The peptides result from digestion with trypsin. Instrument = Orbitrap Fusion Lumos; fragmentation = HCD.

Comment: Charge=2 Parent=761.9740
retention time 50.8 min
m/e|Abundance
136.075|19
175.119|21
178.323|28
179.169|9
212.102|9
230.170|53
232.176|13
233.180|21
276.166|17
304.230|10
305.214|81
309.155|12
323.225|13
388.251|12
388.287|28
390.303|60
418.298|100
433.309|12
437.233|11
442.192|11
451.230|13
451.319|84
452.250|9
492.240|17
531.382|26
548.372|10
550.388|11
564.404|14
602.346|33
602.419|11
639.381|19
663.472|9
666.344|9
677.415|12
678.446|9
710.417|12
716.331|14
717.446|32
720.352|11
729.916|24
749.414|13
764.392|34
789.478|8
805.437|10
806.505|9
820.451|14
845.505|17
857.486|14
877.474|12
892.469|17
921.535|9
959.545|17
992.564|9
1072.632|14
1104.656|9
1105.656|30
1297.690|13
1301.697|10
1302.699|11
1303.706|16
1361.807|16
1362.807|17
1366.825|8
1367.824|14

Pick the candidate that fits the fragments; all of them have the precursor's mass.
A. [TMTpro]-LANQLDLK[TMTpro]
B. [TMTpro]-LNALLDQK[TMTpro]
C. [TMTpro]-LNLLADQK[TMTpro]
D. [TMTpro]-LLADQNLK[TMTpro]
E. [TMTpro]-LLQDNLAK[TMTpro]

D, peptide [TMTpro]-LLADQNLK[TMTpro]. How many b and y ions match? 6 for A, 4 for B, 4 for C, 14 for D and 6 for E.

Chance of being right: 99%
Peak annotations:
y1	451.319
y2	564.404
y3	678.446
y4	806.505
y5	921.535
y6	992.564
y7	1105.656
b1	418.298
b2	531.382
b3	602.419
b4	717.446
b5	845.505
b6	959.545
b7	1072.632
y1-18	433.309
y4-17	789.478
a1	390.303
tag ion	305.214